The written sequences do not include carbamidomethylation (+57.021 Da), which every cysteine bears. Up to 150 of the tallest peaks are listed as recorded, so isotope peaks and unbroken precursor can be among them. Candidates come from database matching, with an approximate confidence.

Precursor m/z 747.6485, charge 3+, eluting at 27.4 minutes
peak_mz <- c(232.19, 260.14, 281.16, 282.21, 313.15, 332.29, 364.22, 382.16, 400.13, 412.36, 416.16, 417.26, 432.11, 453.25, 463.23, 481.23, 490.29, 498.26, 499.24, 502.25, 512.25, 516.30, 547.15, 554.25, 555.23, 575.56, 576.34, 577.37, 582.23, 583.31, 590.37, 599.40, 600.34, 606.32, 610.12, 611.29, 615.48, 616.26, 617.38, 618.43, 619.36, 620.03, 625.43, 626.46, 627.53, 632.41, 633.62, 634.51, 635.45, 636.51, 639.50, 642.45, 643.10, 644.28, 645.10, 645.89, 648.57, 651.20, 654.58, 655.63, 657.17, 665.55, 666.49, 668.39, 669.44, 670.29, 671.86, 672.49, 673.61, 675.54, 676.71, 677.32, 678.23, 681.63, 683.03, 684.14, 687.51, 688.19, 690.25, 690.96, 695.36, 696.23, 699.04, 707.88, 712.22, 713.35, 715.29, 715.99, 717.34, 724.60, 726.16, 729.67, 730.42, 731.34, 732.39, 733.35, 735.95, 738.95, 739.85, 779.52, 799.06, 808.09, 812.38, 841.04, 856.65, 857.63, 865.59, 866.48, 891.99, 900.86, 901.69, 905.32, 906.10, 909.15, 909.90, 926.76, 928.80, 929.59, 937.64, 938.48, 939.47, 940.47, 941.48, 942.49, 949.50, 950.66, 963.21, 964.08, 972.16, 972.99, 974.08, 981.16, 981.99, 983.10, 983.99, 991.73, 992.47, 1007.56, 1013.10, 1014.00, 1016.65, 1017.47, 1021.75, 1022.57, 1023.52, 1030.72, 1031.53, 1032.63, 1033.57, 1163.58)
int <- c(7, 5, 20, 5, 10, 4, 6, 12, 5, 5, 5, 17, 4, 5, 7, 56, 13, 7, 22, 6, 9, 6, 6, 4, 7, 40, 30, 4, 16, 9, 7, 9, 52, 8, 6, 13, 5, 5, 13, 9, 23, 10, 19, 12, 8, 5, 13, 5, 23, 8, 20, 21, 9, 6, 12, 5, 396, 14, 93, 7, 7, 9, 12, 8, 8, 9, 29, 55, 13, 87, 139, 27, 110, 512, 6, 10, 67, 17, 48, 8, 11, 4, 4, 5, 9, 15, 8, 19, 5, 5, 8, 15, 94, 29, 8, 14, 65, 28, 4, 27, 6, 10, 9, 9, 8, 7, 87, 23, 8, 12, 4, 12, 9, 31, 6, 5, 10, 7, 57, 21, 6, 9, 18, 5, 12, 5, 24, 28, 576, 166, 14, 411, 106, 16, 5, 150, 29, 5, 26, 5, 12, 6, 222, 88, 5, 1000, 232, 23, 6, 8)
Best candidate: CVGDETQRHSVCQGDSGSVY - confident, 99%
Modifications: only the fixed ones
Intensity explained: 46%
Backbone bonds with an ion: 10 of 19
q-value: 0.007
Taxon: Homo sapiens
Order not shown by the fragments: C1-V2, D4-R8, H9-V11, C12-Q13, G14-D15
Fragment matches: 635.45 b11++, 642.45 y17+++, 648.57 y12++, 654.58 b18+++, 779.52 b13++, 865.59 b15++, 909.15 b16++, 937.64 b17++, 963.21 y17++, 972.16 y9 or b18-H2O++, 981.16 b18++, 991.73 y18++, 1030.72 b19++

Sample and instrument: Taxon: Homo sapiens. Experimental condition: method: Orbitrap Fusion Lumos, chymotrypsin digest, CID. Protein digestion was performed with chymotrypsin. Which fragmentation method? CID. Expect fragment mass errors of up to 0.5 m/z.